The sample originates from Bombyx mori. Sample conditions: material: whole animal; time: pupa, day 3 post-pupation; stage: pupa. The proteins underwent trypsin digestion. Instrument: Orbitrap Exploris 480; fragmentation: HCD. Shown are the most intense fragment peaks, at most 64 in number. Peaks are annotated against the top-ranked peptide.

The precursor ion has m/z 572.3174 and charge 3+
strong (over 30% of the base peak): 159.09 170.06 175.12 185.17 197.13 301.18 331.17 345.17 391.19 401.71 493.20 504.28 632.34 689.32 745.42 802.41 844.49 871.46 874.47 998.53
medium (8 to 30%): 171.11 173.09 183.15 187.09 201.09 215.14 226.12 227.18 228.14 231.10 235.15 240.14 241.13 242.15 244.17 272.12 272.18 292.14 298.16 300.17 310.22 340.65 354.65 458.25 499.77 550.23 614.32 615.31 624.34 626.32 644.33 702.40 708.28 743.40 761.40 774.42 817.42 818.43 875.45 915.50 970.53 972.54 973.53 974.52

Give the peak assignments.
175.12 y1, 240.14 b2-H2O, 391.19 y3, 504.28 y4, 614.32 y5-H2O, 615.31 y5-NH3, 626.32 b6-H2O, 632.34 y5, 644.33 b6, 743.40 b7, 745.42 y6, 844.49 y7, 871.46 b8, 970.53 b9, 972.54 y8

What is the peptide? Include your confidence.
EKADLSVQVIQLSER
Posterior probability: 0.99

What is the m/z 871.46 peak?
The ion at m/z 871.46 is b8, corresponding to the first 8 residues (EKADLSVQ), charge 1+.